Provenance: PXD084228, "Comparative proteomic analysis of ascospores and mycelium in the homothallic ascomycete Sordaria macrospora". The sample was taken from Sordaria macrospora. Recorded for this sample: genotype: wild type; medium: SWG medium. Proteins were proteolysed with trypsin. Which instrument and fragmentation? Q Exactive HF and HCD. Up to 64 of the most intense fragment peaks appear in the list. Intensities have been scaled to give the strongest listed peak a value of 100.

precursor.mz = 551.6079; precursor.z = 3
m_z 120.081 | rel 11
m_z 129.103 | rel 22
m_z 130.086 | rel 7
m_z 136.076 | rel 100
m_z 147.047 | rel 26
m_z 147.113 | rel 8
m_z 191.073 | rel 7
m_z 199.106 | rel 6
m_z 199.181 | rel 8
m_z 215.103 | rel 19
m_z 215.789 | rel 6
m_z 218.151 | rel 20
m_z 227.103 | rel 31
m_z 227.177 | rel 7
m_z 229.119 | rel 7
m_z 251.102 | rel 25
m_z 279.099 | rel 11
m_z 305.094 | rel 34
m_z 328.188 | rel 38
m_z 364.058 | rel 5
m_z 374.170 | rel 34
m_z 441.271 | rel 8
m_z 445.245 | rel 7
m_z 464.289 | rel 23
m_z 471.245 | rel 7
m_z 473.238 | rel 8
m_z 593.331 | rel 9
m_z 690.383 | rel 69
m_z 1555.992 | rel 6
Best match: VDLLEDYDPEFVAK [confident]
Chemical formula: C76H113N15O26 | Calculated monoisotopic mass: 1651.7981 Da | Intensity explained: 83% | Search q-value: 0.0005 | Species: Sordaria macrospora
Fragment assignments:
- y1, 147.113
- y2, 218.151
- y4, 464.289
- y5, 593.331
- y6, 690.383
- b2, 215.103
- b3, 328.188
- b4, 441.271
- y1-18, 129.103
- y1-17, 130.086
- int LL-28, 199.181
- int PE, 227.103
- int LL, 227.177
- int DL, 229.119
- int DY-28, 251.102
- int DY, 279.099
- int PEF, 374.170
- int DLLE, 471.245
- int PEFV, 473.238
- immonium F, 120.081
- immonium Y, 136.076